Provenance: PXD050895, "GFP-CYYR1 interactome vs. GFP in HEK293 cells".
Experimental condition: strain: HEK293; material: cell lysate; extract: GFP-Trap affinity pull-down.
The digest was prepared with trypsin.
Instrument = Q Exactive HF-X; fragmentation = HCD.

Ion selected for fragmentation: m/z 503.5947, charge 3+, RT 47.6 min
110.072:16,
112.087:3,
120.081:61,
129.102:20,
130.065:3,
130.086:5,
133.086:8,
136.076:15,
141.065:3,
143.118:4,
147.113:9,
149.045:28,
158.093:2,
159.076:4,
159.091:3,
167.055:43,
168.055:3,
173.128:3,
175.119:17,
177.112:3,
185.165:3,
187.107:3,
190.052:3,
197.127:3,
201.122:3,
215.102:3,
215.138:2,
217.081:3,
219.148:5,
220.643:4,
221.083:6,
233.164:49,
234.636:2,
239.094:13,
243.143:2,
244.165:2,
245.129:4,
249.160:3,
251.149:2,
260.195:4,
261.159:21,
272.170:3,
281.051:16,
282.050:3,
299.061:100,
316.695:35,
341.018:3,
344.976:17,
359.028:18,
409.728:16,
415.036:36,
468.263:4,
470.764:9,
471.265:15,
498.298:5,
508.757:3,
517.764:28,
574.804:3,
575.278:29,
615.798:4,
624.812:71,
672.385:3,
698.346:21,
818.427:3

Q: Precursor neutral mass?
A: Neutral mass: 1507.762 Da; formula: (m/z − 1.00728) × 3.

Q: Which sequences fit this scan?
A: LFVDTDADTRLSR
Confidence in the match: secure
Competing matches: nothing close

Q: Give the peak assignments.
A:
* 624.812 = y11²⁺
* 120.081 = Imm-F
* 233.164 = a2
* 316.695 = y5²⁺
* 575.278 = y10²⁺
* 517.764 = y9²⁺
* 261.159 = b2
* 698.346 = y12²⁺
* 175.119 = y1
* 409.728 = y7²⁺
* 615.798 = b11-NH3²⁺
* 173.128 = internal LS-CO
* 201.122 = internal LS
* 187.107 = internal VD-CO
* 508.757 = y9-H2O²⁺
* 215.102 = internal VD
* 112.087 = Imm-R-NH3
* 217.081 = internal DT
* 158.093 = y1-NH3